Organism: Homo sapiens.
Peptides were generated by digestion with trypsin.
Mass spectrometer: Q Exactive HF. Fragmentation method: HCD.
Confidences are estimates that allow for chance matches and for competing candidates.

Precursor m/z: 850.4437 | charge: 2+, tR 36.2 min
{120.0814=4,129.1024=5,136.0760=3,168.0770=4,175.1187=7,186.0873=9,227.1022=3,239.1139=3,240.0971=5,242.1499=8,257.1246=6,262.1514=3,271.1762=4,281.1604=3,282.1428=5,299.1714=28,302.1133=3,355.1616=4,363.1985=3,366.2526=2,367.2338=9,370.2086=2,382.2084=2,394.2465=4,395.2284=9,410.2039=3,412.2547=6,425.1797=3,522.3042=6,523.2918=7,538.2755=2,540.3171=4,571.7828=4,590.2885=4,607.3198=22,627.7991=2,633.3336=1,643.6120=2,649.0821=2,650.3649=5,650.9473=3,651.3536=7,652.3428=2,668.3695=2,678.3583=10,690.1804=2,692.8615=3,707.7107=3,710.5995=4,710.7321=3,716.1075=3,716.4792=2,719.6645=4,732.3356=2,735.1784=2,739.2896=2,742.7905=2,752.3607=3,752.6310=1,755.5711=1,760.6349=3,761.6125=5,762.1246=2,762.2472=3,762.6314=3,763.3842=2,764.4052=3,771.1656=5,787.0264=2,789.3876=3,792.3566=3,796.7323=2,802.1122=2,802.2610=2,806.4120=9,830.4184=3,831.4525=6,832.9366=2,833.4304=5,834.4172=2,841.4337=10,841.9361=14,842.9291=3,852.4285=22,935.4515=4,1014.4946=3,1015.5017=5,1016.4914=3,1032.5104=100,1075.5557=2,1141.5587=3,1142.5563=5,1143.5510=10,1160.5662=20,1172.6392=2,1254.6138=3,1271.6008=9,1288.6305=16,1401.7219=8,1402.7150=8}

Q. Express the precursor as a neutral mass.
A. 1698.873 Da; that is (m/z − 1.00728) times 2.

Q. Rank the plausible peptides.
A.
- QGLLQQPEQAPFTSR 0.99

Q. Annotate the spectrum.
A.
ion	m/z
y1	175.1187
y2	262.1514
y3	363.1985
y5	607.3198
y6	678.3583
y7	806.4120
y8	935.4515
y9	1032.5104
y10	1160.5662
y11	1288.6305
y12	1401.7219
b2	186.0873
b3	299.1714
b4	412.2547
b5	540.3171
b6	668.3695
y5-NH3	590.2885
y7-NH3	789.3876
y9-H2O	1014.4946
y10-H2O	1142.5563
y10-NH3	1143.5510
y10-H2O^2	571.7828
y11-NH3	1271.6008
b2-H2O	168.0770
b3-H2O	281.1604
b3-NH3	282.1428
b4-H2O	394.2465
b4-NH3	395.2284
b5-H2O	522.3042
b5-NH3	523.2918
b6-H2O	650.3649
b6-NH3	651.3536
b10-H2O	1075.5557
a3	271.1762
parent-H2O^2	841.4337
parent-NH3^2	841.9361
int PE	227.1022
int LQ	242.1499
int QQ	257.1246
int QPE	355.1616
int LQQ	370.2086
imm(F)	120.0814
y12 13C	1402.7150

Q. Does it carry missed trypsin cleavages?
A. No, none.